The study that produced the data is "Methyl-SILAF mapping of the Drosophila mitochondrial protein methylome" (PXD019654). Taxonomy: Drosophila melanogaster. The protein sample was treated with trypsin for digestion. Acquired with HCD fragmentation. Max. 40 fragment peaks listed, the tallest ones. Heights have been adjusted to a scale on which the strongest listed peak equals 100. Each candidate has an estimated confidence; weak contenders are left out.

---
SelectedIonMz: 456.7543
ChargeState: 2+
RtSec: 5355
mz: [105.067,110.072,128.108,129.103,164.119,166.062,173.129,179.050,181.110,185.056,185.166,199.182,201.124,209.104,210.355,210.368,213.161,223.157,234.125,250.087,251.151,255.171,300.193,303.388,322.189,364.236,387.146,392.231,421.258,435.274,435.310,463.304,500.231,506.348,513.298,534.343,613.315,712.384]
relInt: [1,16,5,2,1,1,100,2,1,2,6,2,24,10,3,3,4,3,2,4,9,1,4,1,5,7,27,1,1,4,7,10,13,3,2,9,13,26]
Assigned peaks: 179.050 y1 +C[Carbamidomethyl] | 250.087 y2 +A | 387.146 y3 +H | 500.231 y4 +L | 613.315 y5 +L | 712.384 y6 +V | 201.124 b2 +SI | 300.193 b3 +V | 173.129 a2 | 181.110 internal HA-CO | 185.166 internal IV-CO | 209.104 internal HA | 213.161 internal IV | 223.157 internal LH-CO | 251.151 internal LH | 322.189 internal LHA | 364.236 internal LLH | 435.274 internal LLHA | 463.304 internal VLLH | 110.072 H immonium
Peptide call: SIVLLHAC[Carbamidomethyl]
Est. probability: 99%
Modifications: carbamidomethylation on C8
Molecular formula: C40H69N11O11S
Theoretical neutral mass: 911.4899 Da
Specificity: one end was not made by the enzyme
Order taken from the database: S1-I2